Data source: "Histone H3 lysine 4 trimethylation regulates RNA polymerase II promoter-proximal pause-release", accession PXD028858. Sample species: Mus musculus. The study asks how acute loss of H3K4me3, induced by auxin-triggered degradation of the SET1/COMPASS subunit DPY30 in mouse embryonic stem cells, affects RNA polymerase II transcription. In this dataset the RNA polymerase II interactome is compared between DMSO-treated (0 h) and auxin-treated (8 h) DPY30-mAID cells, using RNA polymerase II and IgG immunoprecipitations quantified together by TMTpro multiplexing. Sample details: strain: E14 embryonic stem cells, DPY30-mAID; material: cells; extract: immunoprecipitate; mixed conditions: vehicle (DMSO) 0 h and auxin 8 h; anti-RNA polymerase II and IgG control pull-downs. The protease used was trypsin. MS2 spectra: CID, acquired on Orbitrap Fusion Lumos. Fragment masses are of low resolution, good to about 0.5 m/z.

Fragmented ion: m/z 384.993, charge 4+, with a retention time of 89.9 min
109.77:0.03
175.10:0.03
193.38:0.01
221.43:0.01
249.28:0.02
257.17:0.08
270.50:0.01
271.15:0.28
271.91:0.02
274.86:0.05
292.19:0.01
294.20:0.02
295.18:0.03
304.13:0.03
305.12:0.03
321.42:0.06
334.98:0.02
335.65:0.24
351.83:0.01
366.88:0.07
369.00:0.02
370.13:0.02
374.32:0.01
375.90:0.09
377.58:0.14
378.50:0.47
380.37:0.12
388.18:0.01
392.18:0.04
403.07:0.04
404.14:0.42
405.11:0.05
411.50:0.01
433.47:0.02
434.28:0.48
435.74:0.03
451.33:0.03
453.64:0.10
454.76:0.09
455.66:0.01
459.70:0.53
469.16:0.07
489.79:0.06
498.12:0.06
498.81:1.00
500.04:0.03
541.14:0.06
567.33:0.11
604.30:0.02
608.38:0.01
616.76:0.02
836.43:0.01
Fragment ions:
175.10	y1
271.15	b2^2
304.13	y2^2
335.65	b3^2
377.58	y3^2
392.18	b4^2
404.14	b1
405.11	b1 isotope
434.28	y4^2
489.79	y5-18^2
498.81	y5^2
541.14	b2
567.33	y6^2
Possible peptides:
* (+304.21)-VHEIFK(+304.21)R: high
Chemical formula: C59[13C]14H119N15[15N]4O16
Share of listed intensity explained: 56%
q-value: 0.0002
Observed mass: 1535.943 Da
Order not shown by the fragments: none